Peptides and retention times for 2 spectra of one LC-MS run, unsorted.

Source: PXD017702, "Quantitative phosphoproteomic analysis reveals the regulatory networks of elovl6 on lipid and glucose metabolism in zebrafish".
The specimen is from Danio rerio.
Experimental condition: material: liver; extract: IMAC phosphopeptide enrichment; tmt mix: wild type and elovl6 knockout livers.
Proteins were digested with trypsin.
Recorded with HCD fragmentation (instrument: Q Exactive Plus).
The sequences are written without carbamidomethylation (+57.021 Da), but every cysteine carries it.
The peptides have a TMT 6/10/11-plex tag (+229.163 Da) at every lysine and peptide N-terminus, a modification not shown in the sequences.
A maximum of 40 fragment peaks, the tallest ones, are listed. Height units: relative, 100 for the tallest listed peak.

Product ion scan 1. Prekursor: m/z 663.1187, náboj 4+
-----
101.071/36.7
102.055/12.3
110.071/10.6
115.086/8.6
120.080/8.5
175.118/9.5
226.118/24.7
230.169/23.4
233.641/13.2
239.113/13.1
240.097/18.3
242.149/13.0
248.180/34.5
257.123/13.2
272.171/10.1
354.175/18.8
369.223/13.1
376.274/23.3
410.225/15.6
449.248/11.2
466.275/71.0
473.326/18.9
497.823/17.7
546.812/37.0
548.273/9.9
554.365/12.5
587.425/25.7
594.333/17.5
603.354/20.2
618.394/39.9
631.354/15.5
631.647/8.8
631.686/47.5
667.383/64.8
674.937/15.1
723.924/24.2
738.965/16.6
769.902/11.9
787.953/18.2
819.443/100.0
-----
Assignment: KPS[Phospho]LQLQLQQQPQQPPPR (confidence 99%)
Peak labels:
101.071  Q immonium
175.118  y1+
226.118  int QP
230.169  tag ion
233.641  y4++
242.149  int LQ
257.123  int QQ
272.171  y2+
354.175  int QQP
369.223  y3+
410.225  y7++
449.248  y4-NH3+
466.275  y4+
497.823  b5-H3PO4++
546.812  b5++
554.365  b6-H3PO4++
587.425  b1+
594.333  y5+
603.354  b6++
618.394  b7-H3PO4++
667.383  b7++
674.937  b8-H3PO4++
723.924  b8++
738.965  b9-H3PO4++
787.953  b9++
819.443  y7+
Elution time: 35.9 minutes

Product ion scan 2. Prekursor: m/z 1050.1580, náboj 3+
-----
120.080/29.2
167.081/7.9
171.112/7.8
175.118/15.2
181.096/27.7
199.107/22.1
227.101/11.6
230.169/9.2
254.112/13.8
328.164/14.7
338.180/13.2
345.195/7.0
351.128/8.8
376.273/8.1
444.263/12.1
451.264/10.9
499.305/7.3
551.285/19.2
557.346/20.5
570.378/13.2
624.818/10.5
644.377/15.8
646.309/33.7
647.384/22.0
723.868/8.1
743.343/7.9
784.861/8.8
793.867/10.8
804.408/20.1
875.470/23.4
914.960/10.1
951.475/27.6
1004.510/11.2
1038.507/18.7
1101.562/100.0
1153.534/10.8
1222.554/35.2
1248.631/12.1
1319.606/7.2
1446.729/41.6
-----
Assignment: DVLSCFSDS[Phospho]PPSTPTFPEGGNPVLYR (confidence 98%)
Peak labels:
120.080  F immonium
171.112  int TP-CO
175.118  y1+
181.096  int TP-H2O
199.107  int TP
227.101  int PE
230.169  tag ion
338.180  y2+
345.195  b1+
444.263  b2+
451.264  y3+
551.285  y10++
557.346  b3+
624.818  y11++
644.377  b4+
647.384  y5+
723.868  y13++
804.408  b5+
875.470  y8+
914.960  y17++
951.475  b6+
1004.510  y9+
1038.507  b7+
1101.562  y10+
1153.534  b8+
1222.554  b9-H3PO4+
1248.631  y11+
1319.606  b10-H3PO4+
1446.729  y13+
Elution time: 50.3 minutes